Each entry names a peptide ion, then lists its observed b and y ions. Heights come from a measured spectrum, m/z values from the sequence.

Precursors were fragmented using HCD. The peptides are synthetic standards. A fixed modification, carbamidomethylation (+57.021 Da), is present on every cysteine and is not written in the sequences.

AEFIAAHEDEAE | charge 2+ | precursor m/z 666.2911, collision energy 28
BEGIN PEAKS
148.060:919 y1+
201.087:999 b2+
219.098:559 y2+
348.155:689 b3+
461.239:100 b4+
492.717:60 y9++
532.277:50 b5+
557.246:100 b10++
566.251:50 y10++
592.210:20 y5+
592.765:10 b11++
603.314:30 b6+
729.269:160 y6+
740.373:70 b7+
800.306:220 y7+
869.415:60 b8+
871.343:599 y8+
984.442:619 b9+
1113.485:589 b10+
1131.495:360 y10+
1184.522:340 b11+
END PEAKS

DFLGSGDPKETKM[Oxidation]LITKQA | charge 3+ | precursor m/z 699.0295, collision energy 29
BEGIN PEAKS
218.114:97 y2+
263.103:943 b2+
346.208:83 y3+
376.187:153 b3+
433.208:69 b4+
447.256:125 y4+
520.240:28 b5+
525.305:28 y9++
560.340:55 y5+
673.424:42 y6+
692.289:28 b7+
702.400:624 y12++
759.913:28 y13++
788.424:125 y14++
820.460:42 y7+
824.916:28 b15++
831.940:180 y15++
860.451:999 y16++
916.993:402 y17++
939.487:28 b17++
1046.479:14 b10+
END PEAKS

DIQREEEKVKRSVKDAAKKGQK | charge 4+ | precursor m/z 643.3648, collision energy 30
BEGIN PEAKS
147.113:749 y1+
365.732:999 y7++
460.288:250 y4+
557.684:250 y15+++
575.992:500 b14+++
600.699:500 y16+++
614.334:749 b15+++
642.321:500 b5+
661.692:250 b17+++
704.390:500 b18+++
747.089:250 b19+++
766.096:250 b20+++
771.363:250 b6+
808.782:500 b21+++
900.406:250 b7+
920.997:999 b15++
END PEAKS

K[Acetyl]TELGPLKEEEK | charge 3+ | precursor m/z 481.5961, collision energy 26
BEGIN PEAKS
147.113:110 y1+
203.103:30 y3++
272.160:190 b2+
276.155:220 y2+
331.671:40 y5++
334.684:20 b6++
401.203:100 b3+
405.198:30 y3+
436.740:130 y7++
465.251:250 y8++
514.287:50 b4+
519.795:70 b9++
521.793:330 y9++
534.241:120 y4+
571.309:150 b5+
584.316:150 b10++
586.314:709 y10++
636.838:999 y11++
648.838:60 b11++
662.336:150 y5+
668.361:20 b6+
775.420:50 y6+
781.445:40 b7+
872.472:60 y7+
929.494:90 y8+
1038.583:10 b9+
1042.578:40 y9+
END PEAKS

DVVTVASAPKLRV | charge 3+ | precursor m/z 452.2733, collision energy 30
BEGIN PEAKS
215.103:724 b2+
306.713:125 y5++
314.171:75 b3+
342.232:50 y6++
385.748:125 y7++
387.271:25 y3+
421.266:599 y8++
470.801:575 y9++
521.324:999 y10++
570.859:849 y11++
612.419:624 y5+
683.456:200 y6+
770.488:450 y7+
841.525:674 y8+
940.594:200 y9+
END PEAKS

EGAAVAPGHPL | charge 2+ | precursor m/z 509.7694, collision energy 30
BEGIN PEAKS
132.102:60 y1+
187.071:150 b2+
229.155:170 y2+
258.108:280 b3+
260.648:60 y5++
296.166:30 y6++
329.146:280 b4+
366.214:100 y3+
423.235:50 y4+
428.214:70 b5+
499.251:30 b6+
520.288:879 y5+
591.325:999 y6+
690.393:310 y7+
761.430:150 y8+
790.384:10 b9+
832.468:20 y9+
889.489:20 y10+
END PEAKS

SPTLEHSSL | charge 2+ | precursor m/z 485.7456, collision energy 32
BEGIN PEAKS
110.071:280 immonium H
132.102:230 y1+
185.092:679 b2+
219.134:260 y2+
286.140:160 b3+
306.166:80 y3+
333.166:290 b6++
343.179:30 y6++
376.682:210 b7++
393.703:30 y7++
399.224:40 b4+
420.198:60 b8++
442.230:999 y8++
443.225:559 y4+
528.266:80 b5+
572.267:390 y5+
665.325:110 b6+
685.352:460 y6+
752.357:90 b7+
786.399:769 y7+
839.389:50 b8+
883.452:80 y8+
END PEAKS

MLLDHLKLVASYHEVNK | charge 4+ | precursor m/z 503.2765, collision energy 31
BEGIN PEAKS
147.113:260 y1+
245.132:250 b2+
261.156:190 y2+
313.666:180 y5++
358.216:20 b3+
360.224:150 y3+
395.198:70 y6++
429.907:20 y11+++
438.714:110 y7++
474.233:190 y8++
489.267:200 y4+
513.288:450 y13+++
523.767:90 y9++
551.630:320 y14+++
580.309:100 y10++
583.983:180 b15+++
589.325:999 y15+++
626.326:280 y5+
627.019:759 y16+++
644.356:220 y11++
700.898:100 y12++
769.428:80 y13++
789.389:130 y6+
826.941:110 y14++
875.471:30 b15++
876.421:210 y7+
947.458:200 y8+
1046.526:80 y9+
1159.611:80 y10+
1287.706:20 y11+
END PEAKS

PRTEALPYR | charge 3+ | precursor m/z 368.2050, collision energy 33
BEGIN PEAKS
175.119:440 y1+
218.121:190 y3++
242.629:90 b4++
254.161:90 b2+
278.148:120 b5++
338.182:290 y2+
355.209:30 b3+
435.235:999 y3+
484.251:649 b4+
548.319:30 y4+
555.289:709 b5+
619.356:10 y5+
668.373:30 b6+
END PEAKS

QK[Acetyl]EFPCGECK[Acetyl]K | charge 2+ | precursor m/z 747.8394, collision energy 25
BEGIN PEAKS
147.113:30 y1+
299.171:120 b2+
317.218:30 y2+
428.214:100 b3+
460.702:170 y7++
477.249:70 y3+
534.236:100 y8++
575.282:80 b4+
606.292:20 y4+
663.313:100 y5+
683.810:40 y10++
823.344:60 y6+
920.396:999 y7+
1018.430:10 b8+
1067.465:220 y8+
1196.507:220 y9+
1348.566:20 b10+
END PEAKS

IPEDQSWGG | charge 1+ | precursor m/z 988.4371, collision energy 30
BEGIN PEAKS
211.144:270 b2+
319.140:160 y3+
340.187:160 b3+
455.214:470 b4+
583.272:749 b5+
670.304:879 b6+
856.384:310 b7+
875.353:999 y8+
END PEAKS

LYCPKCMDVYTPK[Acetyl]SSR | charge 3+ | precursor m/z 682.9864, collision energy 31
BEGIN PEAKS
175.119:40 y1+
277.155:100 b2+
308.674:410 y5++
349.183:40 y3+
359.198:170 y6++
437.185:110 b3+
519.289:70 y4+
534.719:80 b8++
616.341:999 y5+
717.389:410 y6+
805.887:110 y13++
880.452:420 y7+
885.902:90 y14++
979.521:50 y8+
1068.431:210 b8+
1094.548:40 y9+
1167.500:150 b9+
1385.619:40 y11+
END PEAKS

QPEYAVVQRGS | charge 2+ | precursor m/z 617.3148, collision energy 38
BEGIN PEAKS
106.050:20 y1+
163.071:41 y2+
226.119:51 b2+
319.172:163 y3+
355.161:31 b3+
447.231:387 y4+
546.299:999 y5+
553.285:20 y10++
564.793:163 b10++
645.368:928 y6+
716.405:928 y7+
879.468:398 y8+
1008.511:622 y9+
1105.564:41 y10+
END PEAKS